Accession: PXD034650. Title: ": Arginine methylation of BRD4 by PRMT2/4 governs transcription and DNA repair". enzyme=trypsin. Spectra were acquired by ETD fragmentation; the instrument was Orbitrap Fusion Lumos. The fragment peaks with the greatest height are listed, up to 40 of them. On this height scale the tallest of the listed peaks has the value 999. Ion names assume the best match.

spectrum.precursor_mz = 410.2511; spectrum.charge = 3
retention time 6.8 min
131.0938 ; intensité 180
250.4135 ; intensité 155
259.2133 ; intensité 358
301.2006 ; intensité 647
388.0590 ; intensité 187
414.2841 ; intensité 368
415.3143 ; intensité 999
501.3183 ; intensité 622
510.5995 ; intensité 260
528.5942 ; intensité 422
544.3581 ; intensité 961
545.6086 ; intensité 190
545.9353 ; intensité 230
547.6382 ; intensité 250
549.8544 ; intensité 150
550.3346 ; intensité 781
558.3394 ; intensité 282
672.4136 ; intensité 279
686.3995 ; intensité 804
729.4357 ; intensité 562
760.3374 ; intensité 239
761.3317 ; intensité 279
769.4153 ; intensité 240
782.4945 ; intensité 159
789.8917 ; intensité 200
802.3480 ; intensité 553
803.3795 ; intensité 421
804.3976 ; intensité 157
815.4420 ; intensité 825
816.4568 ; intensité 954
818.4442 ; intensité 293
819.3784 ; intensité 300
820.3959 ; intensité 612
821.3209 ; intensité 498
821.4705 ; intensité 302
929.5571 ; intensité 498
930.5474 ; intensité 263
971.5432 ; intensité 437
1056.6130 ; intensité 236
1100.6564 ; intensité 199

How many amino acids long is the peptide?
Number of residues: 11.

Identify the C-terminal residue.
It is lysine (K).

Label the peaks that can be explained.
z1 +K 131.0938
z3 +LG 301.2006
z4 +L 414.2841
z5 +S 501.3183
z6 +G 558.3394
z7 +Q 686.3995
z8 +E 815.4420
z9 +R 971.5432
c2 +KL 259.2133
c3 +R 415.3143
c4 +E 544.3581
c5 +Q 672.4136
c6 +G 729.4357
c8 +SL 929.5571
c10 2+ +LG 550.3346

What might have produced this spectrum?
KLREQGSLLGK, 0.99

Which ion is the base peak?
The peak at m/z 415.3143 is assigned to c3, which represents the first 3 residues (KLR), charge 1+.

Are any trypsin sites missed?
Number missed: 2, directly after K1 and R3.

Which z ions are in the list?
z1, z3, z4, z5, z6, z7, z8 and z9.